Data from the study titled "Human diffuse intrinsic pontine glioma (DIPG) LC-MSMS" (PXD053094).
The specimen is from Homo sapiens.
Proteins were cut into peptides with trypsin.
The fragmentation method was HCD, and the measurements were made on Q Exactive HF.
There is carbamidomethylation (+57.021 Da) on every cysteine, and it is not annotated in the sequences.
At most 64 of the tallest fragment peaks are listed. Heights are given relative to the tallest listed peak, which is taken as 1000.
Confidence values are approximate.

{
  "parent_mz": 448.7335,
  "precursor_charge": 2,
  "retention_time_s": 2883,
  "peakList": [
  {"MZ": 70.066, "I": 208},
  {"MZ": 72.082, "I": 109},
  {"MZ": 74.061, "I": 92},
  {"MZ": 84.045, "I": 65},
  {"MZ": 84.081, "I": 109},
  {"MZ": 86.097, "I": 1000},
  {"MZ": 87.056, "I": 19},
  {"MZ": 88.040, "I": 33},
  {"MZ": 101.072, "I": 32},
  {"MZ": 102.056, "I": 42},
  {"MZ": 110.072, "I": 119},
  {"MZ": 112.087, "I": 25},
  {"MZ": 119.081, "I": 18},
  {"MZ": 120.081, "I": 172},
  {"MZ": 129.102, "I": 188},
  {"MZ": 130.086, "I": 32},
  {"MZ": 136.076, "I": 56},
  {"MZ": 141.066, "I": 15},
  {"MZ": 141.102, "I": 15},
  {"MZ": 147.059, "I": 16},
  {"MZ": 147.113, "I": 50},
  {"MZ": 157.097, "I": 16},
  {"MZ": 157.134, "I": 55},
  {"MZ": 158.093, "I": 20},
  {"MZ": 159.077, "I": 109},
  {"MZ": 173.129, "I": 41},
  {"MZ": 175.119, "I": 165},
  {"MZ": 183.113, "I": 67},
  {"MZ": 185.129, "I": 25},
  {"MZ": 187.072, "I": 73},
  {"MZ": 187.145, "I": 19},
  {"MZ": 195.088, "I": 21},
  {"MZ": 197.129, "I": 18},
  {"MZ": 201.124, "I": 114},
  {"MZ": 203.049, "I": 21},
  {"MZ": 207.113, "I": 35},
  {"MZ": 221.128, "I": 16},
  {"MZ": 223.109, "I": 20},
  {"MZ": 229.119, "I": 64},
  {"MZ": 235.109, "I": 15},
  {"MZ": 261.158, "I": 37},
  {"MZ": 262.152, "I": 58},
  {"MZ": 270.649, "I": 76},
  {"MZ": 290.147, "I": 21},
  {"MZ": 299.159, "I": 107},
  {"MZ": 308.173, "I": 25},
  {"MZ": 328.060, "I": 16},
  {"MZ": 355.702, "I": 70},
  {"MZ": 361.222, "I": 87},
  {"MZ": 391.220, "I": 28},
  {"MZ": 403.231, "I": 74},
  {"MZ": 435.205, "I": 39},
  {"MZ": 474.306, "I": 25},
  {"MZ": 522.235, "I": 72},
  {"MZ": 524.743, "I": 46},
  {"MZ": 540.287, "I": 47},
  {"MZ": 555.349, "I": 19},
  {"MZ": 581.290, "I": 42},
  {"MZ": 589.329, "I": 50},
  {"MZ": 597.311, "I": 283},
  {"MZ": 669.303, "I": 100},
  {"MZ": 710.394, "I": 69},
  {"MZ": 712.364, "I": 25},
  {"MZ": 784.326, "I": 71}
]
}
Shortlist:
1. DAIGHLDR (confidence 99%)
Formula: C37H61N13O13 | Theoretical neutral mass: 895.4512 Da | Intensity explained: 54% | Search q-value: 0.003 | From protein: Interleukin enhancer-binding factor 3 (ILF3, Q12906) | Location: 301-308 | Species: Homo sapiens | Peptide ends: one end was not made by the enzyme | Order not shown by the fragments: none
Fragment annotation: 175.119 [y1+] | 290.147 [y2+] | 403.231 [y3+] | 540.287 [y4+] | 270.649 [y4++] | 597.311 [y5+] | 299.159 [y5++] | 710.394 [y6+] | 355.702 [y6++] | 391.220 [y7++] | 187.072 [b2+] | 158.093 [y1-NH3+] | 88.040 [a1+] | 159.077 [a2+] | 157.134 [internal AI-CO] | 185.129 [internal AI] | 195.088 [internal GH] | 201.124 [internal LD-CO] | 229.119 [internal LD] | 308.173 [internal IGH] | 86.097 [imm. L/I] | 110.072 [imm. H] | 112.087 [imm. R-NH3]